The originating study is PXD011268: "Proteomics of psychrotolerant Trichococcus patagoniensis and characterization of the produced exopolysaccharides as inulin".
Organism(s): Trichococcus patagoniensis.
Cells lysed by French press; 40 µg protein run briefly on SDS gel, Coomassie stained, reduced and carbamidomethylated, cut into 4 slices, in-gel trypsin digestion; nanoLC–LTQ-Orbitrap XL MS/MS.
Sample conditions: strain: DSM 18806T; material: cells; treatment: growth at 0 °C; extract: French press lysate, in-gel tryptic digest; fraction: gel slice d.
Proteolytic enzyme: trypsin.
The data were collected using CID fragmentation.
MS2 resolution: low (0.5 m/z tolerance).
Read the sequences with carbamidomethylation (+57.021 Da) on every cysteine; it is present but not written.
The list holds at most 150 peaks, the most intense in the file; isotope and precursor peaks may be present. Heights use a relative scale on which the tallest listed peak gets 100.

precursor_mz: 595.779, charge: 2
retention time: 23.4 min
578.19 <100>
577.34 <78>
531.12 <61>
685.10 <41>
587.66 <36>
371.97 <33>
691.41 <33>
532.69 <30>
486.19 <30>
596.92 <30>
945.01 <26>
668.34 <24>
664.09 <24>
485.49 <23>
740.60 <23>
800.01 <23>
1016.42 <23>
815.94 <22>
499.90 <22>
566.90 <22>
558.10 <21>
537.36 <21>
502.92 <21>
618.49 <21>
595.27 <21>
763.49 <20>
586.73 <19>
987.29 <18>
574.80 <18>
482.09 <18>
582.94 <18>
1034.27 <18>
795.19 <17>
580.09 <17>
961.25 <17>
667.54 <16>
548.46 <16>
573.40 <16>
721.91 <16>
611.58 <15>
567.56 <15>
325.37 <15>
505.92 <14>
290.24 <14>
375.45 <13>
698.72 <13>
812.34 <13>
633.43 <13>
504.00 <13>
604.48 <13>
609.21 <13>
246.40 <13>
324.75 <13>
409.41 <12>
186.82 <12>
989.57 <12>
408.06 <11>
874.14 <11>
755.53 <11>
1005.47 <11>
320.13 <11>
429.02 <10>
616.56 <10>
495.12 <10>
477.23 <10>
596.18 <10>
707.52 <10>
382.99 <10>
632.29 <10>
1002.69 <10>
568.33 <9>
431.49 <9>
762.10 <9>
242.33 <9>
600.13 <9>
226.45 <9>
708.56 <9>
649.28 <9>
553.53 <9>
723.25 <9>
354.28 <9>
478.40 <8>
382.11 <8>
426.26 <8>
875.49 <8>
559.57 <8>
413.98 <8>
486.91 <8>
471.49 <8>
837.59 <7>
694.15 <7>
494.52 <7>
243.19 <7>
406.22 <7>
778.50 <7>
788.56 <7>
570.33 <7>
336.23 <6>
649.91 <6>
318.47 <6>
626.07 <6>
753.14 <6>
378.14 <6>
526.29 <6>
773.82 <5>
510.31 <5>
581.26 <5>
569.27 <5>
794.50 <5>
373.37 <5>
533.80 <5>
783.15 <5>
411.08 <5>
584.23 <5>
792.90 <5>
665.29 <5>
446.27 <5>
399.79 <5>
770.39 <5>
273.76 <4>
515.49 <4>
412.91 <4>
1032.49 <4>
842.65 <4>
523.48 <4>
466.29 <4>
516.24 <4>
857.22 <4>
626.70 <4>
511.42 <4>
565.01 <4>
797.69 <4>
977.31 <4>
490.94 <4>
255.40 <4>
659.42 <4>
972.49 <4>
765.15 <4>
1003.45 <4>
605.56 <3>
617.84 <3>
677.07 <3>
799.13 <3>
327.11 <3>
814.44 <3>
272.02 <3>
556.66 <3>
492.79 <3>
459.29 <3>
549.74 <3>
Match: ADELANAMEAR
Confidence: firm, 99%
Mods: none
Molecular formula: C47H79N15O19S
Calculated monoisotopic mass: 1189.5397 Da
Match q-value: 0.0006
Protein's organism: Trichococcus patagoniensis
Order taken from the database: A1-D2, E3-L4, M8-R11
Ions assigned: 186.82 (b2) | 411.08 (b4-H2O) | 429.02 (b4) | 482.09 (b5-H2O) | 499.90 (b5) | 505.92 (y4) | 577.34 (y5) | 586.73 (precursor-H2O++) | 587.66 (precursor-NH3++) | 685.10 (b7) | 691.41 (y6) | 762.10 (y7) | 799.13 (b8-NH3) | 857.22 (y8-H2O)